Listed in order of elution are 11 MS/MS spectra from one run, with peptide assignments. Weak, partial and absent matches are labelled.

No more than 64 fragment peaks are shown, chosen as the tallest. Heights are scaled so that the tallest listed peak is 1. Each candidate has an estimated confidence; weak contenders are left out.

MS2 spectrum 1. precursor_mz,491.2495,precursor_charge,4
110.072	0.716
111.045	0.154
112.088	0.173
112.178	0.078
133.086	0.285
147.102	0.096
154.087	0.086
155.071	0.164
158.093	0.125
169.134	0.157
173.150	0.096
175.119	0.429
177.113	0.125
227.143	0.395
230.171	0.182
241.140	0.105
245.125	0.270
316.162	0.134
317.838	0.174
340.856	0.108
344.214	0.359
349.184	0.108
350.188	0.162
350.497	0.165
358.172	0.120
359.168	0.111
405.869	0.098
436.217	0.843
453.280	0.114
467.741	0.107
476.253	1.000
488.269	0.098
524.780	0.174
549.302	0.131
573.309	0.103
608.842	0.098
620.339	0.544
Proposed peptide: (+229.16)-NHSGSRT(+79.97)PPVALSSSR (about even, 55%); else (+229.16)-NHS(+79.97)GSRTPPVALSSSR (less likely, 30%); else (+229.16)-NHSGS(+79.97)RTPPVALSSSR (less likely, 15%)
Matched peaks for the leading candidate:
110.07 Imm-H
112.09 Imm-R-NH3
158.09 y1-NH3
175.12 y1
230.17 tag ion
241.14 b2^2
245.13 y2-NH3
344.21 b1
349.18 y3
350.50 b7^3
436.22 y4
453.28 a2
476.25 b7-H3PO4^2
524.78 b8-H3PO4^2
549.30 y5
573.31 b9-H3PO4^2
620.34 y6

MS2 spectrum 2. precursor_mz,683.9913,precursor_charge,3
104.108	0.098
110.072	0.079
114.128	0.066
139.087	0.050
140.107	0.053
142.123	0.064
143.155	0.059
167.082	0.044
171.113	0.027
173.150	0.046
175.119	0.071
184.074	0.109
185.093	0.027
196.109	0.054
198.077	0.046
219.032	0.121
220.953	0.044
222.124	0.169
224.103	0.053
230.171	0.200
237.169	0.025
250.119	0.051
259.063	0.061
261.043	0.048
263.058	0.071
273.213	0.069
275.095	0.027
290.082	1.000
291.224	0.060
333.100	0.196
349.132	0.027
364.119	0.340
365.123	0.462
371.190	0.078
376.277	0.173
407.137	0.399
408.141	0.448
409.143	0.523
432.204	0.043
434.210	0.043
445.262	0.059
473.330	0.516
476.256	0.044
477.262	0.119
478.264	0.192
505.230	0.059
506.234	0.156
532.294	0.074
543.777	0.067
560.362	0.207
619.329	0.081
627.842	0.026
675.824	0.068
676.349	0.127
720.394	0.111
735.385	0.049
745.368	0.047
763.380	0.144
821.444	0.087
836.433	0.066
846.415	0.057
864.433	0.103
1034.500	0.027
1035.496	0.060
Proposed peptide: (+229.16)-GSASSGSTTS(+79.97)PTC(+57.02)SPK(+229.16) (more likely than not, 80%); else (+229.16)-GSASSGSTT(+79.97)SPTC(+57.02)SPK(+229.16) (less likely, 15%)
Matched peaks for the leading candidate:
230.17 tag ion
237.17 y2^2
376.28 y1
445.26 b3
473.33 y2
532.29 b4
560.36 y3
619.33 b5
676.35 b6
720.39 y4
735.39 a7
745.37 b7-H2O
763.38 b7
821.44 y5
836.43 a8
846.42 b8-H2O
864.43 b8
1034.50 b10-H3PO4

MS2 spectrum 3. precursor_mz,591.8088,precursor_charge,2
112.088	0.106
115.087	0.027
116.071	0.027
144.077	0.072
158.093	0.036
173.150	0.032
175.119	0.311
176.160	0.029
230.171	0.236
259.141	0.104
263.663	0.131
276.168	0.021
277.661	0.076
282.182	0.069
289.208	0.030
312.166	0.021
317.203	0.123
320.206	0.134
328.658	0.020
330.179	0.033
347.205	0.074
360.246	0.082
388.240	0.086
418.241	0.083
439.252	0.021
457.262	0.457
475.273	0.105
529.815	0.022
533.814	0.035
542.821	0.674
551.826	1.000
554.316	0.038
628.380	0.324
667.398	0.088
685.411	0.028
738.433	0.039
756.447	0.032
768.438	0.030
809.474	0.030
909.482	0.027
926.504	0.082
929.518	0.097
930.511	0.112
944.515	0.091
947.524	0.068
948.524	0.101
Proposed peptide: (+229.16)-SAS(+79.97)PLAATR (almost certain, 99%)
Matched peaks:
112.09 Imm-R-NH3
158.09 y1-NH3
175.12 y1
230.17 tag ion
259.14 y2-NH3
276.17 y2
282.18 int(PLA)
289.21 a1
317.20 b1
330.18 y3-NH3
347.21 y3
360.25 a2
388.24 b2
418.24 y4
457.26 b3-H3PO4
542.82 precursor-H3PO4^2
554.32 b4-H3PO4
628.38 y6
667.40 b5-H3PO4
738.43 b6-H3PO4
768.44 y8-H3PO4
809.47 b7-H3PO4

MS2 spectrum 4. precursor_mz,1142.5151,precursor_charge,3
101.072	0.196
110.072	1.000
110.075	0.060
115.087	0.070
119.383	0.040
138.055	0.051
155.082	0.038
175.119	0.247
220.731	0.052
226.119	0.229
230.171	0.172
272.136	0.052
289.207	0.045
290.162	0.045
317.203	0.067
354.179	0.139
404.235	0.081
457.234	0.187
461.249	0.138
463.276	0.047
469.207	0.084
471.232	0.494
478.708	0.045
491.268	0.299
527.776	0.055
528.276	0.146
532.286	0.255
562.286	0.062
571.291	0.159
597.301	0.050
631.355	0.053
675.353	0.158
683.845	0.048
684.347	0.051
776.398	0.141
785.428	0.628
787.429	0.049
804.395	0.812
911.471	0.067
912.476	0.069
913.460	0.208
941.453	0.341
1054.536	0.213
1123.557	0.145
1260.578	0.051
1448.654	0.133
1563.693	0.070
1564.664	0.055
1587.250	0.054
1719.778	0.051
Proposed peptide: (+229.16)-SSSPSEHLSPQQDGVDTSC(+57.02)STGS(+79.97)PGVATANR (highly likely, 85%); else anything else (less likely, 15%)
Matched peaks:
101.07 Imm-Q
110.07 Imm-H
155.08 int(PG)
175.12 y1
226.12 int(PQ)
230.17 tag ion
272.14 y2-NH3
289.21 a1
317.20 b1
354.18 int(PQQ)
404.24 b2
461.25 y4
463.28 a3
469.21 int(PQQD)
471.23 b7^2
491.27 b3
527.78 b8^2
532.29 y5
562.29 b9-H2O^2
571.29 b9^2
631.36 y6
675.35 b5
683.85 b11^2
684.35 b11^2 M+1
776.40 a6
785.43 y8
804.40 b6
911.47 y10-H3PO4
912.48 y10-H3PO4 M+1
913.46 a7
941.45 b7
1054.54 b8
1123.56 b9-H2O

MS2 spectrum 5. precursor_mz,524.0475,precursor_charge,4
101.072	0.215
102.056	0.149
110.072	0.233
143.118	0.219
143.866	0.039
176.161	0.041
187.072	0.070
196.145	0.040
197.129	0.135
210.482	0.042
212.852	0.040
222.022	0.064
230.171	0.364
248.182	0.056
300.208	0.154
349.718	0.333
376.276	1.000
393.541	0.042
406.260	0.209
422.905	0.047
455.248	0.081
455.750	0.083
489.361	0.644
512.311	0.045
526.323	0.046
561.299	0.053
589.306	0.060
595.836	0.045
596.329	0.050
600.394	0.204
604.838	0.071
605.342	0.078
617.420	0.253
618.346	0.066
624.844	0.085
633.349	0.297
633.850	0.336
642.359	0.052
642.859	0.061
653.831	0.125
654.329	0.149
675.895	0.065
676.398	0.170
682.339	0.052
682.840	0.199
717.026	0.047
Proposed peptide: (+229.16)-RRSS(+79.97)LPNGEGLQLK(+229.16) (about even, 55%); else (+229.16)-RRS(+79.97)SLPNGEGLQLK(+229.16) (about even, 45%)
Matched peaks for the leading candidate:
101.07 Imm-Q
102.06 Imm-E
187.07 int(GE)
230.17 tag ion
349.72 b4-H3PO4^2
376.28 y1
406.26 b5-H3PO4^2
455.25 b5^2
455.75 b5^2 M+1
489.36 y2
589.31 b8^2
600.39 y3-NH3
604.84 b9-H3PO4^2
605.34 b9-H3PO4^2 M+1
617.42 y3
633.35 b10-H3PO4^2
633.85 b10-H3PO4^2 M+1
653.83 b9^2
654.33 b9^2 M+1
682.34 b10^2

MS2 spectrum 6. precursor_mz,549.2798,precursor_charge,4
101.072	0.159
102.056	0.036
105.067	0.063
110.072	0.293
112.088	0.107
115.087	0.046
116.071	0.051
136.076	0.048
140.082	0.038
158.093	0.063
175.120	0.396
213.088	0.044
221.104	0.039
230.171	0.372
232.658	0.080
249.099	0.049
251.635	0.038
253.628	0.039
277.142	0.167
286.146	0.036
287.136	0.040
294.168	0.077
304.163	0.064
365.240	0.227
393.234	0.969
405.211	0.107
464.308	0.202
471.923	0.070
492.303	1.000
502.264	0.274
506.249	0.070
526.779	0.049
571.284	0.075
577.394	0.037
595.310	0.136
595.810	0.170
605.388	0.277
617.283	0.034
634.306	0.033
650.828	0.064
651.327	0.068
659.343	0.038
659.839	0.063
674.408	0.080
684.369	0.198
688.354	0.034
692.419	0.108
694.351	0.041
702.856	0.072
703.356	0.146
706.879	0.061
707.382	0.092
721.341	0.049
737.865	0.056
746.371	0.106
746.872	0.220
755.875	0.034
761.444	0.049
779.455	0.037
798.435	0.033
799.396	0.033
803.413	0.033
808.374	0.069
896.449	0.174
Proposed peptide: (+229.16)-YVLSSQHRPDIS(+79.97)PTER (almost certain, 99%)
Matched peaks:
101.07 Imm-Q
102.06 Imm-E
110.07 Imm-H
112.09 Imm-R-NH3
136.08 Imm-Y
158.09 y1-NH3
175.12 y1
213.09 int(PD)
230.17 tag ion
251.64 y4^2
287.14 y2-NH3
294.17 int(HR)
304.16 y2
365.24 a1
393.23 b1
405.21 y3
464.31 a2
492.30 b2
502.26 y4
506.25 int(HRPD)
526.78 y9-H3PO4^2
571.28 y5-H3PO4
577.39 a3
595.31 y10-H3PO4^2
595.81 y10-H3PO4^2 M+1
605.39 b3
659.34 y11-H3PO4^2
674.41 b4-H2O
684.37 y6-H3PO4
692.42 b4
702.86 y12-H3PO4^2
706.88 b10^2
707.38 b10^2 M+1
746.37 y13-H3PO4^2
761.44 b5-H2O
779.46 b5
799.40 y7-H3PO4
896.45 y8-H3PO4

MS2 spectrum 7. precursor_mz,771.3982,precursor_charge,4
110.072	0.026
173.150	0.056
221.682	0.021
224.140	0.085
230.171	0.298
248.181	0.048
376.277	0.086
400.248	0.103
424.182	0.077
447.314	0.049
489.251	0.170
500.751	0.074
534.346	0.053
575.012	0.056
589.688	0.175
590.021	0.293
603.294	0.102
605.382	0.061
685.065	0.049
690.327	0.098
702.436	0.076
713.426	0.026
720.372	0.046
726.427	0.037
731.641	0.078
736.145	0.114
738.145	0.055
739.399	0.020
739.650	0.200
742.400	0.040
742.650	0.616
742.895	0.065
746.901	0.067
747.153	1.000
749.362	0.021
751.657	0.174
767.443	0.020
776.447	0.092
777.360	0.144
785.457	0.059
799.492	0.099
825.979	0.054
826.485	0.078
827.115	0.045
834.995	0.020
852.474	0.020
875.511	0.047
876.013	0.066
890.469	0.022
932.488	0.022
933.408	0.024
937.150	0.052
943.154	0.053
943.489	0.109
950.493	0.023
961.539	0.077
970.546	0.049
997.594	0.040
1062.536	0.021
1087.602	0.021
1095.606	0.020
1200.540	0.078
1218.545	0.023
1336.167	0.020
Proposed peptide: (+229.16)-SGDNSSSS(+79.97)LGDVVTGTRRPTPPASAK(+229.16) (about even, 40%); else (+229.16)-SGDNSSS(+79.97)SLGDVVTGTRRPTPPASAK(+229.16) (about even, 40%); else anything else (less likely, 20%)
Matched peaks for the leading candidate:
230.17 tag ion
376.28 y1
400.25 y6^2
447.31 y2
489.25 b3
534.35 y3
589.69 y15^3
590.02 y15^3 M+1
603.29 b4
605.38 y4
690.33 b5
702.44 y5
746.90 precursor-H3PO4^4
749.36 a6
776.45 y13-NH3^2
777.36 b6
799.49 y6
825.98 y14-NH3^2
826.49 y14-NH3^2 M+1
875.51 y15-NH3^2
876.01 y15-NH3^2 M+1
933.41 b8-H3PO4
961.54 y17-NH3^2
997.59 y8
1218.55 b11-H3PO4

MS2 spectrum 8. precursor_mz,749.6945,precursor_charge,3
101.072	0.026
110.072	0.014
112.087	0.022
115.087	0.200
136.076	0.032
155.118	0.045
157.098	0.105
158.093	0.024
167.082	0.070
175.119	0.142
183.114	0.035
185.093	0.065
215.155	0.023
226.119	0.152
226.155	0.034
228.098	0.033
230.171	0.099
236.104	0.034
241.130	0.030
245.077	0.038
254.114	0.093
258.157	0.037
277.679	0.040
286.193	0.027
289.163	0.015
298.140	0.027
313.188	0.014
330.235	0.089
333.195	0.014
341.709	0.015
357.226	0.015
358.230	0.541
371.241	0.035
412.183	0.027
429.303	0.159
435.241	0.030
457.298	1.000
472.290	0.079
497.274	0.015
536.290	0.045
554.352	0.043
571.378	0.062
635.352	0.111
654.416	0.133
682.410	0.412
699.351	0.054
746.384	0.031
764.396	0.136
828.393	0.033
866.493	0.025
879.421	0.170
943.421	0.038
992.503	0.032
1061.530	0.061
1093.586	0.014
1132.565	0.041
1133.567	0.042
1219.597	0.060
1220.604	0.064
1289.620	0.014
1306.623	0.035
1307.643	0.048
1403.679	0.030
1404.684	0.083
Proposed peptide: (+229.16)-QVPQPSS(+79.97)ASLDEYTLM(+15.99)R (about even, 50%); else (+229.16)-QVPQPSSAS(+79.97)LDEYTLM(+15.99)R (about even, 45%)
Matched peaks for the leading candidate:
101.07 Imm-Q
112.09 Imm-R-NH3
136.08 Imm-Y
157.10 int(PS-CO)
158.09 y1-NH3
167.08 int(PS-H2O)
175.12 y1
185.09 int(PS)
226.12 int(PQ)
230.17 tag ion
245.08 int(DE)
258.16 y2-CH4SO
330.24 a1
358.23 b1
371.24 y3-CH4SO
429.30 a2
435.24 y3
457.30 b2
472.29 y4-CH4SO
536.29 y4
554.35 b3
635.35 y5-CH4SO
654.42 a4
682.41 b4
699.35 y5
764.40 y6-CH4SO
828.39 y6
866.49 b6
879.42 y7-CH4SO
943.42 y7
992.50 y8-CH4SO
1093.59 b9-H3PO4

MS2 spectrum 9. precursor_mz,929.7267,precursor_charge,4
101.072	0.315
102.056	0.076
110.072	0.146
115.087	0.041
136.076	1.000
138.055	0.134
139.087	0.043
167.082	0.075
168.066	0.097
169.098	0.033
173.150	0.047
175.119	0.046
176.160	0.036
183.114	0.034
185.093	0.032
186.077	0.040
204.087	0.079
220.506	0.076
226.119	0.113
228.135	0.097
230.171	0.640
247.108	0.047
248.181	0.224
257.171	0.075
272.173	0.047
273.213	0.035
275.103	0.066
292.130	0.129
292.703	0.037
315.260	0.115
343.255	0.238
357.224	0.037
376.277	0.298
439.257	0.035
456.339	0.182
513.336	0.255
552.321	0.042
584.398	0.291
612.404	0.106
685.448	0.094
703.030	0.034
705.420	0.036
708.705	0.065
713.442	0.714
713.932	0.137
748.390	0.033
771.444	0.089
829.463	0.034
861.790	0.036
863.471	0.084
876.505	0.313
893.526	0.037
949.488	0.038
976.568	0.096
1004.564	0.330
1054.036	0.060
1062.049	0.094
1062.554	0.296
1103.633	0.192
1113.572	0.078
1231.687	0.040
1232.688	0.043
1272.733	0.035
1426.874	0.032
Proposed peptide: (+229.16)-ILQEYQVQYTPQGDSDDGK(+229.16)GNQT(+79.97)VHK(+229.16) (more likely than not, 70%); else (+229.16)-ILQEYQVQYTPQGDS(+79.97)DDGK(+229.16)GNQTVHK(+229.16) (less likely, 25%)
Matched peaks for the leading candidate:
101.07 Imm-Q
102.06 Imm-E
110.07 Imm-H
136.08 Imm-Y
226.12 int(PQ)
228.14 int(QV)
230.17 tag ion
257.17 y2^2
292.13 int(YQ)
315.26 a1
343.26 b1
376.28 y1
456.34 b2
513.34 y2
584.40 b3
612.40 y3
685.45 a4
713.44 b4
863.47 y12-H3PO4^2
876.51 b5
949.49 y14-H3PO4^2
976.57 a6
1004.56 b6
1062.05 y16-H3PO4^2
1103.63 b7
1231.69 b8
1232.69 b8 M+1

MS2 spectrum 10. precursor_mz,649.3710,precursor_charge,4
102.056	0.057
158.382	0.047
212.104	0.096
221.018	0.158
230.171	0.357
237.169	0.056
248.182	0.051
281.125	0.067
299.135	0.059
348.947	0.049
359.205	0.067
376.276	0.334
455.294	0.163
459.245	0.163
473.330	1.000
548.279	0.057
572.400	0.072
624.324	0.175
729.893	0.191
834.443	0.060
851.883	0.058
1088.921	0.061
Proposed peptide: (+229.16)-RS(+79.97)PLATPTGGPLPGPGGSLVPK(+229.16) (more likely than not, 80%); else (+229.16)-RSPLAT(+79.97)PTGGPLPGPGGSLVPK(+229.16) (less likely, 5%)
Matched peaks for the leading candidate:
212.10 int(GGP)
230.17 tag ion
237.17 y2^2
299.14 int(PGGS)
376.28 y1
455.29 b2-H3PO4
459.25 b6-H2O^2
473.33 y2
572.40 y3
624.32 b10^2
834.44 b5

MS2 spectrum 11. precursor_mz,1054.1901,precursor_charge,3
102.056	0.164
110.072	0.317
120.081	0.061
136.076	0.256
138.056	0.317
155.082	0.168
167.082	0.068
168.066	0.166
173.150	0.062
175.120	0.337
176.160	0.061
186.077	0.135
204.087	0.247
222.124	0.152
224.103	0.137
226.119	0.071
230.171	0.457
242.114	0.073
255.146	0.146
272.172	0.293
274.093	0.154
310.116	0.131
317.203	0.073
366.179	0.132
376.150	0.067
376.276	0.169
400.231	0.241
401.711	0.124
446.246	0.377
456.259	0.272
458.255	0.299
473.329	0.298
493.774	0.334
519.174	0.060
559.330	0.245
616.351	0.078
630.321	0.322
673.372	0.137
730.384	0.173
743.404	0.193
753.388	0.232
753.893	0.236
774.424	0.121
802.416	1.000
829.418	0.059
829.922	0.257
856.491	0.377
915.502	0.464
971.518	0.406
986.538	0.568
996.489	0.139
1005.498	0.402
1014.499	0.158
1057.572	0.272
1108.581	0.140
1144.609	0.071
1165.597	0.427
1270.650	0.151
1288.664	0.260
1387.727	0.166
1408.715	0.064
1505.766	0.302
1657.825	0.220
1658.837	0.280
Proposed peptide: (+229.16)-SEIGGELAASSGVST(+79.97)PGSVGHDIITEQPR (highly likely, 85%); else (+229.16)-SEIGGELAASSGVS(+79.97)TPGSVGHDIITEQPR (less likely, 15%)
Matched peaks for the leading candidate:
102.06 Imm-E
110.07 Imm-H
155.08 int(PG)
175.12 y1
224.10 int(PGS-H2O)
226.12 int(QP)
230.17 tag ion
242.11 int(PGS)
255.15 y2-NH3
272.17 y2
310.12 int(GHD)
317.20 b1
366.18 int(HDI)
400.23 y3
446.25 b2
559.33 b3
616.35 b4
630.32 y5
673.37 b5
743.40 y6
753.39 y14^2
753.89 y14^2 M+1
774.42 a6
802.42 b6
856.49 y7
915.50 b7
971.52 y8
986.54 b8
1057.57 b9
1108.58 y9
1144.61 b10
1165.60 y10
1270.65 b12-H2O
1288.66 b12
1387.73 b13
1408.72 y13
1505.77 y14

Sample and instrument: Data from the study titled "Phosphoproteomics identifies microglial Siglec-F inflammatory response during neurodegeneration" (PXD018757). In terms of species, the sample is from Mus musculus. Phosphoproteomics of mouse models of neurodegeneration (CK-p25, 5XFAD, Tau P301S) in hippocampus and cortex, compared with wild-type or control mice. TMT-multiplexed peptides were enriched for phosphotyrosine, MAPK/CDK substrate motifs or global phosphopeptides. The sample: method: TMT labelled, phosphopeptide enrichment, LC-MS/MS. For digestion, trypsin was used. Ion dissociation was performed by HCD.